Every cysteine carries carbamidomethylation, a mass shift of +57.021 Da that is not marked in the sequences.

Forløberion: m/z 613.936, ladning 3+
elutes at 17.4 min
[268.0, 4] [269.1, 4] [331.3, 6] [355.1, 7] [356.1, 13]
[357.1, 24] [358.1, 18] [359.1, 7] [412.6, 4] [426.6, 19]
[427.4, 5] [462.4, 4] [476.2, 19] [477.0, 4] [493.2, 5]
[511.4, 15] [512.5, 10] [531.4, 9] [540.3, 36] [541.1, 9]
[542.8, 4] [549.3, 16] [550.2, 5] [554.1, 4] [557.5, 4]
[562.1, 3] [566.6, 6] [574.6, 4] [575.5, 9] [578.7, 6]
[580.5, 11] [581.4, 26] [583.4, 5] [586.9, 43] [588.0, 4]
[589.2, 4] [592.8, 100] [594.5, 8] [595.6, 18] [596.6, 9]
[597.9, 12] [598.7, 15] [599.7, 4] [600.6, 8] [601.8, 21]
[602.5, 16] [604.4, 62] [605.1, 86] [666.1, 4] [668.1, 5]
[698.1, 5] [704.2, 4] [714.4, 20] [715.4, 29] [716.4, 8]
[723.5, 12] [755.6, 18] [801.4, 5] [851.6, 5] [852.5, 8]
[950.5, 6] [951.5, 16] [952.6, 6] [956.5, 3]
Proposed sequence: RM[+15.9949]EEEQHHWDDRR
Chance of being right: 0.90
Species: Homo sapiens
Observed mass: 1838.786 Da
Peak labels:
[268.0, 4] [n/a] [269.1, 4] [n/a] [331.3, 6] [y2] [355.1, 7] [n/a] [356.1, 13] [n/a]
[357.1, 24] [n/a] [358.1, 18] [n/a] [359.1, 7] [n/a] [412.6, 4] [n/a] [426.6, 19] [n/a]
[427.4, 5] [n/a] [462.4, 4] [n/a] [476.2, 19] [n/a] [477.0, 4] [n/a] [493.2, 5] [n/a]
[511.4, 15] [y7^2] [512.5, 10] [n/a] [531.4, 9] [n/a] [540.3, 36] [n/a] [541.1, 9] [n/a]
[542.8, 4] [n/a] [549.3, 16] [n/a] [550.2, 5] [n/a] [554.1, 4] [n/a] [557.5, 4] [n/a]
[562.1, 3] [n/a] [566.6, 6] [n/a] [574.6, 4] [n/a] [575.5, 9] [y8^2] [578.7, 6] [n/a]
[580.5, 11] [n/a] [581.4, 26] [n/a] [583.4, 5] [n/a] [586.9, 43] [n/a] [588.0, 4] [n/a]
[589.2, 4] [n/a] [592.8, 100] [n/a] [594.5, 8] [n/a] [595.6, 18] [n/a] [596.6, 9] [n/a]
[597.9, 12] [n/a] [598.7, 15] [n/a] [599.7, 4] [n/a] [600.6, 8] [n/a] [601.8, 21] [n/a]
[602.5, 16] [n/a] [604.4, 62] [n/a] [605.1, 86] [n/a] [666.1, 4] [n/a] [668.1, 5] [n/a]
[698.1, 5] [n/a] [704.2, 4] [n/a] [714.4, 20] [n/a] [715.4, 29] [n/a] [716.4, 8] [n/a]
[723.5, 12] [n/a] [755.6, 18] [b11^2] [801.4, 5] [n/a] [851.6, 5] [n/a] [852.5, 8] [n/a]
[950.5, 6] [n/a] [951.5, 16] [n/a] [952.6, 6] [n/a] [956.5, 3] [b7]

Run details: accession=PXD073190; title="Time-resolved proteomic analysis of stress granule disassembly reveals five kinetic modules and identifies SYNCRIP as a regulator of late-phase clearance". The sample was taken from Homo sapiens. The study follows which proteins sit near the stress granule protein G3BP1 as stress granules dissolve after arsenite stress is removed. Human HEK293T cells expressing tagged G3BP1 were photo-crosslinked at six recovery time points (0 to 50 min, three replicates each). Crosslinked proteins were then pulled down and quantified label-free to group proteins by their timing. Recorded for this sample: strain: HEK293T; material: stress granule cores (cells); genotype: Halo-FLAG-G3BP1 expression; treatment: sodium arsenite stress then recovery, VL1 UV crosslinking; dose: 300 µM arsenite, 30 min; extract: anti-FLAG immunoprecipitation of G3BP1-proximal proteins. The proteins had been digested by trypsin. Spectra were recorded on LTQ Orbitrap using CID fragmentation. Expect fragment mass errors of up to 0.5 m/z.